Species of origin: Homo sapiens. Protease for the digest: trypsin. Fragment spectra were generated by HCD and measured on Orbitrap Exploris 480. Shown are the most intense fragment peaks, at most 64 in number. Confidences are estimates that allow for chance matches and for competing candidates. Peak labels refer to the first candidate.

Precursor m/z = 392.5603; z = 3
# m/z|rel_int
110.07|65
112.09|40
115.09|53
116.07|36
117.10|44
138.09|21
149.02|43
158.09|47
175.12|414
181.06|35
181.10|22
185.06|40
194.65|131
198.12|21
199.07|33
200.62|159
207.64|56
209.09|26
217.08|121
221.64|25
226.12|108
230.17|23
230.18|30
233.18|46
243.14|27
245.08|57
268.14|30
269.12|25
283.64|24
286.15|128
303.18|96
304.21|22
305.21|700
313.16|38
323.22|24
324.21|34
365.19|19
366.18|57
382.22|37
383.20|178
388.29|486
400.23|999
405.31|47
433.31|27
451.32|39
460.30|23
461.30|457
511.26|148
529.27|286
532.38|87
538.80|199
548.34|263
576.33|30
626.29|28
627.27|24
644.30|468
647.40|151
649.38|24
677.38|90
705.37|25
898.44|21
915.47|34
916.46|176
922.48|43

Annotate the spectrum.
{"imm. R-NH3": 112.09, "y1-NH3": 158.09, "y1": 175.12, "PQ-CO internal": 198.12, "y3++": 200.62, "DE-CO internal": 217.08, "PQ internal": 226.12, "DE internal": 245.08, "y2-NH3": 286.15, "y2": 303.18, "whole tag": 305.21, "b3++": 324.21, "y3-H2O": 382.22, "y3-NH3": 383.20, "y3": 400.23, "y4-H2O": 511.26, "y4": 529.27, "b2": 532.38, "y6++": 538.80, "K[TMTpro]D internal": 548.34, "y5-H2O": 626.29, "y5-NH3": 627.27, "y5": 644.30, "b3": 647.40, "K[TMTpro]DE internal": 677.38}

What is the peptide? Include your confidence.
1. VK[TMTpro]DEPQR: firm, 99%

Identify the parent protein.
Non-histone chromosomal protein HMG-17 (HMGN2, P05204), residues 17 to 23 (other genes whose proteins hold it: 1).

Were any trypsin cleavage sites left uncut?
The sequence shows 1: after K2.